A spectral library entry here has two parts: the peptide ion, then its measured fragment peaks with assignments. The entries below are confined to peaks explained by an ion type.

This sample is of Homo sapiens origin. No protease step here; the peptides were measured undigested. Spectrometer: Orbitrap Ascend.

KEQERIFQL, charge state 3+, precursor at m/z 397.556
120.081 999 imm F
132.102 360 y1
230.150 95 a2
240.135 145 b2-H2O
243.134 233 y2-NH3
327.663 210 b5-NH3^2
336.178 446 b5^2
383.714 241 b6-H2O^2
392.719 289 b6^2
414.211 94 internal QER
457.249 161 b7-H2O^2
466.254 986 b7^2
521.773 178 b8-NH3^2
530.284 223 b8^2
671.348 166 b5
Assignment confidence: 99%